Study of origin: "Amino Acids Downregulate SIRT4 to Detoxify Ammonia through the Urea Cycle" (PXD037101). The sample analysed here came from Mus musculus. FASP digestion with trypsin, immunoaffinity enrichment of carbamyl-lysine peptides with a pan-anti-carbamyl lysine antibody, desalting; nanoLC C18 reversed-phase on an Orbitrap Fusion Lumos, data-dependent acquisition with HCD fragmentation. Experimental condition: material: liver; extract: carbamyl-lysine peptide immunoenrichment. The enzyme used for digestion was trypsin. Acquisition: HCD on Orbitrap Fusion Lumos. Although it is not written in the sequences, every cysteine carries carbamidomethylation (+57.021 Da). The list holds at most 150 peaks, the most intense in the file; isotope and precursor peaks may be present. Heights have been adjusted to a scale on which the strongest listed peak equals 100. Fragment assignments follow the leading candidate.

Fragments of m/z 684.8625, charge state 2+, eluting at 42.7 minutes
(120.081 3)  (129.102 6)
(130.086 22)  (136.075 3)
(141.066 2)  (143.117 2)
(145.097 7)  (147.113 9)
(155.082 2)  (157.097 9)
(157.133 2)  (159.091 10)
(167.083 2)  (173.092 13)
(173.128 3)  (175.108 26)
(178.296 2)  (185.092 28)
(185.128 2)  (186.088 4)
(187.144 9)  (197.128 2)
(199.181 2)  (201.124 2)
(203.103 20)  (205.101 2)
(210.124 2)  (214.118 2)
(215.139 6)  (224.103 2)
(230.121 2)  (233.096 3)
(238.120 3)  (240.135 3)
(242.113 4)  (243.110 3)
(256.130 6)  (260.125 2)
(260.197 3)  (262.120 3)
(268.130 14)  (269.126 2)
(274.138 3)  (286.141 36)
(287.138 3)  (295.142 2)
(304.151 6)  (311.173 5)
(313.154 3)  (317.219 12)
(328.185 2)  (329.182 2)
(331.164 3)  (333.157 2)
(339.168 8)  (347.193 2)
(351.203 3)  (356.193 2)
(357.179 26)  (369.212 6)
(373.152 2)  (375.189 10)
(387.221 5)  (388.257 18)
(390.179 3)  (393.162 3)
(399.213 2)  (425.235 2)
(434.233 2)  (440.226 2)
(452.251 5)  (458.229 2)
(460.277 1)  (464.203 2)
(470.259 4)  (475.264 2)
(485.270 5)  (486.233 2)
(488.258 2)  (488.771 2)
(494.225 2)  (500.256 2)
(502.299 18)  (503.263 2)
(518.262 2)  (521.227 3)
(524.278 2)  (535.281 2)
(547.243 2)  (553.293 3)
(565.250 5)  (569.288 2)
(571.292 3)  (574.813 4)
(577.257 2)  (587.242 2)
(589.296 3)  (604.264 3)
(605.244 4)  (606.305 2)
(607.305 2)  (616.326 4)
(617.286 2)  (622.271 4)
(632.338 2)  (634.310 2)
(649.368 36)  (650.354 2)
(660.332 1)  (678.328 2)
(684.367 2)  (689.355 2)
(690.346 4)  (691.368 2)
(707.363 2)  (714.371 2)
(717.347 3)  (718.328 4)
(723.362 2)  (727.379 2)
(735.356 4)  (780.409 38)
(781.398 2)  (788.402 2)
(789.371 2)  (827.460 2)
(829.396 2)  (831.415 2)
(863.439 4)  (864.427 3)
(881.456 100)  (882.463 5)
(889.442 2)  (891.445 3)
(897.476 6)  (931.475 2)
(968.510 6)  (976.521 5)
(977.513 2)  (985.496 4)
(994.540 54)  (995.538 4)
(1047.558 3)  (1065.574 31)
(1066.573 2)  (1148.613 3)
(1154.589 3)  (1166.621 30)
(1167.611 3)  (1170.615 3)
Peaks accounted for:
147.113 → y1 +K
260.197 → y2 +I
317.219 → y3 +G
388.257 → y4 +A
502.299 → y5 +N
649.368 → y6 +F
780.409 → y7 +M
881.456 → y8 +T
994.540 → y9 +L
1065.574 → y10 +A
1166.621 → y11 +T
203.103 → b2 +TT
304.151 → b3 +T
375.189 → b4 +A
129.102 → y1-H2O
130.086 → y1-NH3
485.270 → y5-NH3
632.338 → y6-NH3
863.439 → y8-H2O
864.427 → y8-NH3
976.521 → y9-H2O
488.771 → y9-H2O++
1047.558 → y10-H2O
1148.613 → y11-H2O
574.813 → y11-H2O++
185.092 → b2-H2O
286.141 → b3-H2O
357.179 → b4-H2O
470.259 → b5-H2O
175.108 → a2
347.193 → a4
145.097 → internal-TA-CO
155.082 → internal-TA-H2O
157.133 → internal-AL-CO
173.092 → internal-TA
185.128 → internal-AL
186.088 → internal-NA
187.144 → internal-LT-CO
197.128 → internal-LT-H2O
205.101 → internal-TM-CO
215.139 → internal-LT
233.096 → internal-TM
243.110 → internal-NAG
256.130 → internal-TTA-H2O
262.120 → internal-FN
274.138 → internal-TTA
333.157 → internal-FNA
356.193 → internal-NAGI
390.179 → internal-FNAG
393.162 → internal-MFN
120.081 → Imm-F
882.463 → y8 isotope
995.538 → y9 isotope
1066.573 → y10 isotope
Interpretation: TTTALTMFNAGIK
Est. probability: 99%
Modifications: none | Error: -1.1 ppm | Cleavages seen: 11 of 12 | Protein's organism: Mus musculus